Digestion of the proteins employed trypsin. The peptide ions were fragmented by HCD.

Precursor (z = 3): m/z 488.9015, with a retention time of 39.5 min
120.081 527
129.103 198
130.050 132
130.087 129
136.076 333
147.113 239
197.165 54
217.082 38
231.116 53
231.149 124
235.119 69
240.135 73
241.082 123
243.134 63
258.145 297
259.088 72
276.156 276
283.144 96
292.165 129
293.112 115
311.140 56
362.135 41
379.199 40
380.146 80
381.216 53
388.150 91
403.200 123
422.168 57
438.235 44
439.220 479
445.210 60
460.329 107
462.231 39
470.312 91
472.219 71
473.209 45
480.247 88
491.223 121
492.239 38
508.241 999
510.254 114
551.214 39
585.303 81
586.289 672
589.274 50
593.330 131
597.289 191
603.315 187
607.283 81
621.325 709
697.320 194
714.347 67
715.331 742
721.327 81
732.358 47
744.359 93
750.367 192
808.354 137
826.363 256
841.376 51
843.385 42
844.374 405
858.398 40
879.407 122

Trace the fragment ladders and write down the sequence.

The 3+ precursor ion, m/z 488.9015, has neutral mass 1463.683 Da.

Here is the y series, read from the C-terminus and starting from water plus a proton (19.018):
y1 147.113: +128.095 = K
y2 276.156: +129.043 = possibly E
y3 439.220: +163.064 = Y
y4 586.289: +147.069 = F
y5 715.331: +129.042 = E
y6 844.374: +129.043 = E
What is left from the last y ion to MH+: 620.32 = a gap, left open

The b ladder begins at 1.007 (a proton) and is read from the N-terminus:
b2 292.165: +291.158 = a gap that fits K + Y (order open)
b3 379.199: +87.034 = S
b4 508.241: +129.042 = E
b5 621.325: +113.084 = L/I
b6 750.367: +129.042 = E
b7 879.407: +129.040 = E

These singly charged ions give only part of the sequence: [291.158 Da]SELEEFY[129.043 Da]K. Mass does not tell L from I, so L stands for either.

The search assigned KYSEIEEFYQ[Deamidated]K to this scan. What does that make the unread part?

291.158: KY, 291.158 by calculation
129.043: Q[Deamidated], 129.043 by calculation
The whole peptide comes to 1463.682 Da, against 1463.683 measured.

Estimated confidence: very strong
Labelled peaks: Imm-F 120.081 | y(1)-H2O+ 129.103 | y(1)-NH3+ 130.087 | Imm-Y 136.076 | y(1)+ 147.113 | int SE 217.082 | int EI 243.134 | y(2)-H2O+ 258.145 | y(2)+ 276.156 | int FY-CO 283.144 | b(2)+ 292.165 | int YQ[Deamidated] 293.112 | int FY 311.140 | int YSE-H2O 362.135 | b(3)+ 379.199 | int YSE 380.146 | y(3)+ 439.220 | a(4)+ 480.247 | b(4)+ 508.241 | y(4)+ 586.289 | a(5)+ 593.330 | b(5)-H2O+ 603.315 | b(5)+ 621.325 | y(5)-H2O+ 697.320 | y(5)+ 715.331 | b(6)-H2O+ 732.358 | b(6)+ 750.367 | y(6)-H2O+ 826.363 | y(6)+ 844.374 | b(7)+ 879.407